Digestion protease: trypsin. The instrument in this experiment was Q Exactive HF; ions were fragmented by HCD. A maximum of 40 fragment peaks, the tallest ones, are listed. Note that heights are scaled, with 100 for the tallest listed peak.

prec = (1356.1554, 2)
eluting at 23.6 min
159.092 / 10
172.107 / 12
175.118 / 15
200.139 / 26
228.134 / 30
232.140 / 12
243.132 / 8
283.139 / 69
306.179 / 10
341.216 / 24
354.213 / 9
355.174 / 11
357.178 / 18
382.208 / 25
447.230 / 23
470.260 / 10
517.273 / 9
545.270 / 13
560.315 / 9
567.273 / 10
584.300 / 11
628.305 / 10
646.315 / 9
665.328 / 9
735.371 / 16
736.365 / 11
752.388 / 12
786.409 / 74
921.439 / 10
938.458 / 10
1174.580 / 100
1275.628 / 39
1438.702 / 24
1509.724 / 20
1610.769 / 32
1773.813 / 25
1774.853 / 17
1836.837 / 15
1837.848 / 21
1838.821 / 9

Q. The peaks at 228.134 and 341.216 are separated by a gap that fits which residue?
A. The difference is 113.082, which corresponds to leucine or isoleucine (L/I), residue mass 113.084.

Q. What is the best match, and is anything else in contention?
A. NLLENPAWYTAYTPYQPEISQGR
Match confidence: 0.99
Could also be: none in contention

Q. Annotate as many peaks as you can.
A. y_10 (1174.580), y_7 (786.409), int(NPA) (283.139), y_11 (1275.628), y_14 (1610.769), b_2 (228.134), a_2 (200.139), y_15 (1773.813), y_12 (1438.702), b_3 (341.216), y_4 (447.230), y_13 (1509.724), int(LEN) (357.178), b_7-NH3 (735.371), y_1 (175.118), y_2 (232.140), b_7 (752.388), int(PAW) (355.174), b_5 (584.300), imm(W) (159.092), b_5-NH3 (567.273), b_8-NH3 (921.439), b_8 (938.458), b_4 (470.260), y_5 (560.315), int(LE) (243.132)

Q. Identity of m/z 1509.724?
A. The peak at m/z 1509.724 is the ion y_13, which here means the last 13 residues (AYTPYQPEISQGR), charge 1+.

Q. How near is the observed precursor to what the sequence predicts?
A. Theoretical m/z 1356.1586; mass error -2.4 ppm.

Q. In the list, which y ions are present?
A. y1, y2, y4, y5, y7, y10, y11, y12, y13, y14 and y15.